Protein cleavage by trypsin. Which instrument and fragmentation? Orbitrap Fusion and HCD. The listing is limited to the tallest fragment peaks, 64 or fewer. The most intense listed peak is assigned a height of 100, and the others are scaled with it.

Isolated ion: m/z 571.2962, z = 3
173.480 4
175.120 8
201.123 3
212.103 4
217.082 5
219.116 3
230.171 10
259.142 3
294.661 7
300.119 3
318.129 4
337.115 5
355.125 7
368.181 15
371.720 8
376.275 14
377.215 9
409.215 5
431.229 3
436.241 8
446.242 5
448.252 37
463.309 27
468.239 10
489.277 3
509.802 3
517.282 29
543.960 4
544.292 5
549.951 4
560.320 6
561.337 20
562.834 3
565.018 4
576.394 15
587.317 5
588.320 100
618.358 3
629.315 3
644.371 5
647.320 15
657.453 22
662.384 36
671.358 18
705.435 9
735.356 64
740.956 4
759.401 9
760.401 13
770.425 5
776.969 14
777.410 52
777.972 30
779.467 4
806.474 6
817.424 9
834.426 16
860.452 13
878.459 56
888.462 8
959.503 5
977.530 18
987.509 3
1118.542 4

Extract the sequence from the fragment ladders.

Given a precursor m/z of 571.2962 and a charge of 3+, the neutral mass equals 1710.867 Da.

Stepping through the y ions from the C-terminus, beginning from water plus a proton (19.018):
y1 175.120: +156.102 = R
y3 377.215: +202.095 = a gap (could be A + M, or T + T, in either order)
y4 448.252: +71.037 = A
y5 561.337: +113.085 = L/I
y6 662.384: +101.047 = T
y7 777.410: +115.026 = D
y8 878.459: +101.049 = T
y9 977.530: +99.071 = V
Difference between MH+ and the last y ion: 734.34 = residues not identified by this step

b ions in order from the N-terminus, measured from a proton (1.007):
b2 446.242: +445.235 = a gap (could be D + T, or E + S, after taking off the terminal +229.16, in either order)
b3 517.282: +71.040 = A
b4 588.320: +71.038 = A
b5 735.356: +147.036 = M(+15.99)
b6 834.426: +99.070 = V

Sequence with mass gaps: (445.235 Da)AAM(ox)VTDTLA(202.095 Da)R. Each L may be isoleucine.

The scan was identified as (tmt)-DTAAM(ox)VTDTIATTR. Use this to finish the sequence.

(tmt)-DT weighs 445.238, for the gap of 445.235.
TT weighs 202.095, for the gap of 202.095.
Calculated mass 1710.866 Da; observed 1710.867 Da.

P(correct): 0.99
Annotated peaks:
ion	m/z
y1	175.12
internal VT	201.12
internal TD	217.08
cleaved tag	230.17
y2-NH3	259.14
internal TDT-H2O	300.12
internal TDT	318.13
y3	377.22
y4-NH3	431.23
b2	446.24
y4	448.25
b3	517.28
y5	561.34
b4	588.32
y6-H2O	644.37
y6	662.38
b5-CH4SO	671.36
b5	735.36
y7-H2O	759.40
b6-CH4SO	770.43
y7	777.41
b6	834.43
y8-H2O	860.45
y8	878.46
y9	977.53